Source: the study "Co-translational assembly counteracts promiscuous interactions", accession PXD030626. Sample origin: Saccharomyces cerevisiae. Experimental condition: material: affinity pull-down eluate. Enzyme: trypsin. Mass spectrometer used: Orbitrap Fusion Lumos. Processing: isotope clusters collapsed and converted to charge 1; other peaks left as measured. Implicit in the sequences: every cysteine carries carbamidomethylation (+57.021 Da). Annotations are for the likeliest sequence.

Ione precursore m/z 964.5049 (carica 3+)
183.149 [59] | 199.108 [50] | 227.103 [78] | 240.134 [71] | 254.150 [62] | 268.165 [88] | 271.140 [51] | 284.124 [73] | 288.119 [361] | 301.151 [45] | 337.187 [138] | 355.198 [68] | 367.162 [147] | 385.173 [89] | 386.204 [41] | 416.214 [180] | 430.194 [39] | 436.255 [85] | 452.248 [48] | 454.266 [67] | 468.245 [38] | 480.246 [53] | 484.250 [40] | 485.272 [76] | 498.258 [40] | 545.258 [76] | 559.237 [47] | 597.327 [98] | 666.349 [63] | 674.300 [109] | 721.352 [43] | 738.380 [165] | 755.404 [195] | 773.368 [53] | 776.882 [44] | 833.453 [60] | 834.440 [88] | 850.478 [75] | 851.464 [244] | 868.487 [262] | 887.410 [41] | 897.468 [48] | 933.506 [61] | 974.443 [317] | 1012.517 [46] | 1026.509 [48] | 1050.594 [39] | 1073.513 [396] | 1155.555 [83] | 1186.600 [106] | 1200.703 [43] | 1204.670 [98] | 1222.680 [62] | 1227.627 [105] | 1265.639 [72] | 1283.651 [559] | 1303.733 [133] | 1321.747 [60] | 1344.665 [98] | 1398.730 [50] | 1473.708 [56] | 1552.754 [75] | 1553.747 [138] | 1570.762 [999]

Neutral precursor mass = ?
2890.493 Da, obtained as 3 × (m/z − 1.00728).

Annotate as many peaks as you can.
288.119 [y3], 416.214 [y4], 545.258 [y5], 674.300 [y6], 773.368 [y7], 887.410 [y8], 974.443 [y9], 1073.513 [y10], 1186.600 [y11], 1344.665 [y13], 1473.708 [y14], 1570.762 [y15], 1012.517 [y20^2], 386.204 [b4], 485.272 [b5], 755.404 [b8], 868.487 [b9], 1222.680 [b13], 1321.747 [b14], 1552.754 [y15-H2O], 1553.747 [y15-NH3], 776.882 [y15-H2O^2], 254.150 [b3-H2O], 468.245 [b5-NH3], 738.380 [b8-NH3], 850.478 [b9-H2O], 851.464 [b9-NH3], 1204.670 [b13-H2O], 1303.733 [b14-H2O], 199.108 [PE-CO internal], 227.103 [PE internal], 268.165 [PLG internal], 271.140 [NVG internal], 284.124 [PEG internal], 301.151 [VSN internal], 337.187 [EKP-H2O internal], 355.198 [EKP internal], 385.173 [PEGT internal], 430.194 [SNVE internal], 454.266 [PLGSV internal], 498.258 [PEGTI internal], 597.327 [PEGTIV internal]

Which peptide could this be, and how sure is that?
ASLNVGNVLPLGSVPEGTIVSNVEEKPGD, very high

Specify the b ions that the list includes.
b4, b5, b8, b9, b13 and b14.

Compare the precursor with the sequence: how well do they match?
The calculated m/z equals 964.5047; accordingly, the error equals +0.2 ppm.

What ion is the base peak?
Assignment for m/z 1570.762: y15, i.e. the last 15 residues (PEGTIVSNVEEKPGD), charge 1+.